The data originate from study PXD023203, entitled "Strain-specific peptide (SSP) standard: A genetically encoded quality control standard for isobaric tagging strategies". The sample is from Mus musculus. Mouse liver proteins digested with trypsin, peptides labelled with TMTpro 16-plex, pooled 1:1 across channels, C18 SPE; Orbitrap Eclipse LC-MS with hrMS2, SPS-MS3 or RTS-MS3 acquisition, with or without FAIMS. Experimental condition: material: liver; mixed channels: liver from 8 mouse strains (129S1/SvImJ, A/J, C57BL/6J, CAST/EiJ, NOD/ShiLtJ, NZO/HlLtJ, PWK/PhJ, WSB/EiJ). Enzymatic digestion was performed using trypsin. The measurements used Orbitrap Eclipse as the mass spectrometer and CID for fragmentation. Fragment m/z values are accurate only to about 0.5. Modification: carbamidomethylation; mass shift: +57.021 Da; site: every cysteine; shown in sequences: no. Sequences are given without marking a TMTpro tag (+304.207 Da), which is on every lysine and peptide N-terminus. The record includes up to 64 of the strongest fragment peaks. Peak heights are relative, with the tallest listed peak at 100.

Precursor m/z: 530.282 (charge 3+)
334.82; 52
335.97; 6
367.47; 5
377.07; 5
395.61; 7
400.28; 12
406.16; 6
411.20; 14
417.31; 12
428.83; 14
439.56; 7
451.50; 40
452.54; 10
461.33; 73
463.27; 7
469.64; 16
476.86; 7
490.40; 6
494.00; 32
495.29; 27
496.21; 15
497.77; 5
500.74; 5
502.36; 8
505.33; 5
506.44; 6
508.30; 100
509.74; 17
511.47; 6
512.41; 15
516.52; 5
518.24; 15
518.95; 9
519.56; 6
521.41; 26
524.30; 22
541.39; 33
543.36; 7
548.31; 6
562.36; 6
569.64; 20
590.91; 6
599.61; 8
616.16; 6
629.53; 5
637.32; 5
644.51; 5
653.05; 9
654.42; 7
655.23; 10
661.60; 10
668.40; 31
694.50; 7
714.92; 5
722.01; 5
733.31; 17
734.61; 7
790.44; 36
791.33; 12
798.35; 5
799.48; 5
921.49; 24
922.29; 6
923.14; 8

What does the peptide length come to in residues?
The peptide has 9 residues.

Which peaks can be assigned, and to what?
451.50 y1
508.30 y2
668.40 y3
334.82 y3²⁺
400.28 y4²⁺
428.83 y5²⁺
733.31 b4
790.44 b5
921.49 b6
461.33 b6²⁺
541.39 b7²⁺
569.64 b8²⁺
463.27 a2
524.30 precursor-H2O³⁺
452.54 y1 iso1
791.33 b5 iso1
922.29 b6 iso1

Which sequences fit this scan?
ADLEGMCGK
Match confidence: 0.99
Next best: -

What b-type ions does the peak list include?
b4, b5, b6, b7 and b8.